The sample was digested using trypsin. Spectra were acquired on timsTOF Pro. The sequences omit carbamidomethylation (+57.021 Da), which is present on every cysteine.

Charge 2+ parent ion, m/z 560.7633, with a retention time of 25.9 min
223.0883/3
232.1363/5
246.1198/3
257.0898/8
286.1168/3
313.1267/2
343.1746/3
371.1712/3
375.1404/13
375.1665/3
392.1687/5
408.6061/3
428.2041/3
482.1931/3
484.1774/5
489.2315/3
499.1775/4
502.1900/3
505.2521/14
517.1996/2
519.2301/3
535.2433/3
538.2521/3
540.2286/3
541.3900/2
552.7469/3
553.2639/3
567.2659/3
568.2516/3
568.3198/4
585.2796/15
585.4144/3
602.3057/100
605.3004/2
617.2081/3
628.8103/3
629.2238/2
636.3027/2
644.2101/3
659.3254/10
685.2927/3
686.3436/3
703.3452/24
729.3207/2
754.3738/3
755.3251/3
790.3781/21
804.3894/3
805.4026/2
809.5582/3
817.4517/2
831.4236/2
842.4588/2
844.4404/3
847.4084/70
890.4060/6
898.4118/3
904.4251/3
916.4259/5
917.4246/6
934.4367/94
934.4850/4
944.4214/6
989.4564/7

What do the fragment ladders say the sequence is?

The precursor is at m/z 560.7633, its charge is 2+, and its neutral mass is 1119.512 Da.

y ladder from the C-terminus, baseline water + proton = 19.018:
y2 232.1363: +213.1185 = a gap, perhaps G + R, or N + V
y3 392.1687: +160.0324 = C(+57.02)
y4 505.2521: +113.0834 = L/I
y5 602.3057: +97.0536 = P
y6 703.3452: +101.0395 = T
y7 790.3781: +87.0329 = S
y8 847.4084: +57.0303 = G
y9 934.4367: +87.0283 = S
What is left from the last y ion to MH+: 186.08 = W

Together the steps give WSGSTPLC<gap 213.1185>, with each open stretch written as its mass. L = Leu or Ile.

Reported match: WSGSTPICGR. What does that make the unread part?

213.1185 Da is GR, whose residues add up to 213.123.
Whole peptide: calculated 1119.513 Da, measured 1119.512.

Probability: 99%
Interpreted peaks: y2+ = 232.1363, a2+ = 246.1198, b3-H2O+ = 313.1267, y6-H2O++ = 343.1746, PIC internal = 371.1712, y3-NH3+ = 375.1404, y3+ = 392.1687, y4+ = 505.2521, b5+ = 519.2301, y5-NH3+ = 585.2796, y5+ = 602.3057, y6+ = 703.3452, y7+ = 790.3781, y8+ = 847.4084, y9-H2O+ = 916.4259, y9-NH3+ = 917.4246, y9+ = 934.4367